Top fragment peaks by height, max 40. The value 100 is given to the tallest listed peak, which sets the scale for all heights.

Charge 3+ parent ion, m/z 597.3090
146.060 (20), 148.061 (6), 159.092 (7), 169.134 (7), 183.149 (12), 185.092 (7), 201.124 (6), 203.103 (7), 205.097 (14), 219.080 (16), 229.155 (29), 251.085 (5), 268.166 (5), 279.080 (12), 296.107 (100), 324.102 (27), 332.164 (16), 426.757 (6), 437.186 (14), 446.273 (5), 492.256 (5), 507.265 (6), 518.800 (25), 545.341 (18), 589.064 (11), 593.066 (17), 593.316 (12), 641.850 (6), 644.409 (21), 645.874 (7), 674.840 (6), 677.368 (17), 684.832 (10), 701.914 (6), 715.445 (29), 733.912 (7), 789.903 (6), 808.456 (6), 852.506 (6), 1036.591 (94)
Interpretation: C(cam)YLAM(ox)VPSHAVVARTV [high]
Mods: carbamidomethylation on C1 and oxidation on M5
Calculated mass: 1788.9015 Da
Precursor error: +2.1 ppm
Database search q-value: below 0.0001
Protein match: Serotransferrin (TF, Q29443)
Residues: 264-279
Residues the ladder does not order: C1-Y2, M5-V6, P7-S8, A13-V16
Fragment ions:
- 446.273: y4
- 545.341: y5
- 644.409: y6
- 715.445: y7
- 852.506: y8
- 426.757: y8++
- 1036.591: y10
- 518.800: y10++
- 641.850: y12++
- 677.368: y13++
- 733.912: y14++
- 324.102: b2
- 437.186: b3
- 201.124: y2-H2O
- 701.914: y14-CH4SO++
- 296.107: a2
- 185.092: internal-PS
- 219.080: internal-AM(ox)
- 332.164: internal-LAM(ox)
- 492.256: internal-PSHAV

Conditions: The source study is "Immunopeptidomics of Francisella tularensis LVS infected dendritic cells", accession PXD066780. Note that the peptides were measured with no protease digestion. Recorded on Q Exactive.